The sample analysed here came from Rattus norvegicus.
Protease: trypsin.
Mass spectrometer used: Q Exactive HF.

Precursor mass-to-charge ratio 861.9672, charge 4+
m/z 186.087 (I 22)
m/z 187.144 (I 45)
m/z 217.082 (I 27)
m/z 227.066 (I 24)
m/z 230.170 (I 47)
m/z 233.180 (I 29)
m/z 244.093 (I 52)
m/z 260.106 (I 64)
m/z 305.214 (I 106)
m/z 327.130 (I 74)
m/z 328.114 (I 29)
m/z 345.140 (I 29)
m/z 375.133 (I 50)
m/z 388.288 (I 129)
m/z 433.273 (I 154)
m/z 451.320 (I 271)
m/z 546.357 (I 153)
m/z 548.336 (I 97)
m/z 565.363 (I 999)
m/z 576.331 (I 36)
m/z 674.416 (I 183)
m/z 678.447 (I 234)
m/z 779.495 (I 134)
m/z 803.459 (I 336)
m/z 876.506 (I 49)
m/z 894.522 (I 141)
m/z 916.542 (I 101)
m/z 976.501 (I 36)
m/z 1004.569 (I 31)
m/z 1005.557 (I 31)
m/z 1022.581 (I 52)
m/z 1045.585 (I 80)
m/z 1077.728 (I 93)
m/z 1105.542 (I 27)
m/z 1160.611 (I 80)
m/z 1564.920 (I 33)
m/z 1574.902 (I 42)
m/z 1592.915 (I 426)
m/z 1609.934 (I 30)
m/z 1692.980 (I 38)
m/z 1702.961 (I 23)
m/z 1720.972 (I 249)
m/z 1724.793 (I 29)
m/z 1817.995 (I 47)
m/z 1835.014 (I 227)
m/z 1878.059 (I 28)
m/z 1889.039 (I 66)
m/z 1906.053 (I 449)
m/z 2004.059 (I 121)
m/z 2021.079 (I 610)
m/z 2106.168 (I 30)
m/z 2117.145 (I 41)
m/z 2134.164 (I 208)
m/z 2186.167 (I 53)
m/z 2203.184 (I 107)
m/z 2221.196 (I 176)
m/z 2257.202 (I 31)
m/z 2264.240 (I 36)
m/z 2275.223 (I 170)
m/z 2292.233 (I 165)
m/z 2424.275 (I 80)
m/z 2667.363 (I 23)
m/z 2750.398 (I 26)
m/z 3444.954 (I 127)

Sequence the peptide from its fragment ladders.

The precursor is at m/z 861.9672, its charge is 4+, and its neutral mass is 3443.840 Da.

y series, C-terminal end first, starting from the mass of water plus a proton (19.018):
y1 451.320: +432.302 = K(+304.21)
y2 565.363: +114.043 = N
y3 678.447: +113.084 = L/I
y4 779.495: +101.048 = T
y5 894.522: +115.027 = D
y6 1022.581: +128.059 = Q
From the last y ion to the intact peptide (MH+): 2422.27 = residues left unassigned

b ladder, starting at 1.007 for a proton, read from the N-terminus:
b1 433.273: +432.266 = Q with the terminal +304.21
b2 546.357: +113.084 = L/I
b3 674.416: +128.059 = Q
b4 803.459: +129.043 = E
b5 916.542: +113.083 = L/I
b6 1045.585: +129.043 = E
b7 1160.611: +115.026 = D
b8 1592.915: +432.304 = K(+304.21)
b9 1720.972: +128.057 = Q
b10 1835.014: +114.042 = N
b11 1906.053: +71.039 = A
b12 2021.079: +115.026 = D
b13 2134.164: +113.085 = L/I
b14 2221.196: +87.032 = S
b15 2292.233: +71.037 = A

Across the two ladders, b 2292.233 to the complement of y 1022.581: 131.04 = M

Match = [+304.2071]-QLQELEDK[+304.2071]QNADISAMQDTINK[+304.2071], mass (calc.) = 3443.839 Da. The ladders do not distinguish L from I.

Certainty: 99%
Fragment ions: y1 (451.32), y2 (565.36), y3 (678.45), y4 (779.50), y5 (894.52), y6 (1022.58), b1 (433.27), b2 (546.36), b3 (674.42), b4 (803.46), b5 (916.54), b6 (1045.59), b7 (1160.61), b8 (1592.92), b9 (1720.97), b10 (1835.01), b11 (1906.05), b12 (2021.08), b13 (2134.16), b14 (2221.20), b15 (2292.23), y2-NH3 (548.34), y5-H2O (876.51), y6-H2O (1004.57), y6-NH3 (1005.56), b8-H2O (1574.90), b9-H2O (1702.96), b10-NH3 (1818.00), b11-NH3 (1889.04), b12-NH3 (2004.06), b13-NH3 (2117.15), b14-H2O (2203.18), b15-NH3 (2275.22), b19-NH3 (2750.40), a8 (1564.92), a9 (1692.98), a11 (1878.06), a13 (2106.17), a15 (2264.24), internal NA (186.09), internal DT (217.08), internal QD (244.09), internal MQ (260.11), internal QDT-H2O (327.13), internal QDT (345.14), internal MQD (375.13), whole tag (305.21)